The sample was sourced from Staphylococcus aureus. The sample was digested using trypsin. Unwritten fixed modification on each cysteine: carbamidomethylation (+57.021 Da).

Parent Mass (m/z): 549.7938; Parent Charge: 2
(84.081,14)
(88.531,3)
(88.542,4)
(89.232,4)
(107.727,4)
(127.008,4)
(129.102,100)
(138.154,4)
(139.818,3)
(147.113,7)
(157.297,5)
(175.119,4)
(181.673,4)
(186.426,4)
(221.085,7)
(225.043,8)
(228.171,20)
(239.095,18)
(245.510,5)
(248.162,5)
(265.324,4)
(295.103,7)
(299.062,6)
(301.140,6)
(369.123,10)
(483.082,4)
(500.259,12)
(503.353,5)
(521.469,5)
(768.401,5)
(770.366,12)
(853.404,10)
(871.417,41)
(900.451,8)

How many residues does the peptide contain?
Length: 10 residues.

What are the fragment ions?
147.11 y1+ +K
248.16 y2+ +T
770.37 y7+
871.42 y8+ +T
500.26 y9++ +K
228.17 b2+ +VK
129.10 y1-H2O+
853.40 y8-H2O+
84.08 imm(K-NH3)

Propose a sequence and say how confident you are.
- VKTYSNSATK | 99%

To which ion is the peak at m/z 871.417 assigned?
Ion y8+ is the peak at m/z 871.417: the last 8 residues (TYSNSATK), charge 1+.

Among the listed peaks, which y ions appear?
y1, y2, y7, y8 and y9.